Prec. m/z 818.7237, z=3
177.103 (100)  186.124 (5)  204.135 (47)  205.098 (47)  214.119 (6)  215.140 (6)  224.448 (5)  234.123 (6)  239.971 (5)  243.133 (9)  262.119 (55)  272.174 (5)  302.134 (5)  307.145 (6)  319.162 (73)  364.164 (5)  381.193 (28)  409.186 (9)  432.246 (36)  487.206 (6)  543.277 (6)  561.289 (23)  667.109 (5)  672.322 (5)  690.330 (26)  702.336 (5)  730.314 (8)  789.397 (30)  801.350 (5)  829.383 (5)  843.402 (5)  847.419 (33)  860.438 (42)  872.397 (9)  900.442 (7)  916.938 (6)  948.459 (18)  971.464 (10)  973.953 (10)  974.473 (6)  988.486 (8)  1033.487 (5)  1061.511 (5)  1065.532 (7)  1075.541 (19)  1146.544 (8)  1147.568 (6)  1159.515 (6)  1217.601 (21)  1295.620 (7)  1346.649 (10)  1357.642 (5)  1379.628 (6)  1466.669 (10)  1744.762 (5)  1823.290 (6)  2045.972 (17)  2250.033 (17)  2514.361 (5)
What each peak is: a2+ 177.103; y2-H2O+ 186.124; y2+ 204.135; b2+ 205.098; internal-VN 214.119; internal-EL-CO 215.140; a3+ 234.123; internal-EL 243.133; b3+ 262.119; y3-NH3+ 302.134; y3+ 319.162; a4+ 381.193; b4+ 409.186; y4+ 432.246; internal-EELN(+0.98) 487.206; y5-H2O+ 543.277; y5+ 561.289; y6-H2O+ 672.322; y6+ 690.330; y7+ 789.397; y16++ 843.402; y8+ 860.438; y17++ 916.938; b9+ 971.464; y18++ 973.953; y9+ 988.486; y10+ 1075.541; y12+ 1217.601; y13+ 1346.649; b13+ 1379.628; b14+ 1466.669; y19+ 2045.972; y21+ 2250.033
Candidate peptides:
- GFGFVNFTTHEAASQAVEELN(+0.98)GK (very strong, 99%)
Modified residues: deamidation on N21
Monoisotopic mass: 2453.1499 Da
Intensity explained: 79%
Bonds covered: 18 of 22
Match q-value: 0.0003
Residues whose order the peaks leave open: G1-F2, G22-K23

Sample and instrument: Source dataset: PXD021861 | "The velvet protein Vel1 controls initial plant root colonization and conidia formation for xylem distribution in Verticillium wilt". Sampled organism(s): Verticillium dahliae JR2. The sample: strain: JR2; material: mycelium; medium: potato dextrose medium; time: 72 h growth; extract: GFP-Trap affinity pull-down. Enzyme used for proteolysis: trypsin. The peptides were measured on Q Exactive HF. These are deconvoluted peaks, so an ion of higher charge, the precursor included, can appear at its 1+ m/z.